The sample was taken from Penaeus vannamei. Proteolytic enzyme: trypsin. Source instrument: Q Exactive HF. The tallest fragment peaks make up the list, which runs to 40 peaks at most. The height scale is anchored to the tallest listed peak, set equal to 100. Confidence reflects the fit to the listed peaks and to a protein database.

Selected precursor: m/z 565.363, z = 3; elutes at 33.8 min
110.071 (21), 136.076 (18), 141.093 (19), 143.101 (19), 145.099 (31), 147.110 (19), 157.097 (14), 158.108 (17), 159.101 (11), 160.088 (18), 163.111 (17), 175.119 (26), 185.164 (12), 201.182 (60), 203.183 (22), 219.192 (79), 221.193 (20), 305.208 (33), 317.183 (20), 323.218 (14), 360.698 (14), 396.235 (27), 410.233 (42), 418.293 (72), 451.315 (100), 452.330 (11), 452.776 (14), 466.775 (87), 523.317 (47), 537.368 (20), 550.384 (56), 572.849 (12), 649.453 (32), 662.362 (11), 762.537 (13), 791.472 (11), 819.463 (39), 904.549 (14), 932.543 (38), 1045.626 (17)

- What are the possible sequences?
  [+304.2054]-RGDSVIIVVK[+304.2054]
Probability correct: 99%

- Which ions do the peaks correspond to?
  - 317.183: b3++
- 360.698: b4++
- 410.233: b5++
- 451.315: y1
- 466.775: b6++
- 523.317: b7++
- 550.384: y2
- 572.849: b8++
- 649.453: y3
- 762.537: y4
- 819.463: b5
- 904.549: a6
- 932.543: b6
- 1045.626: b7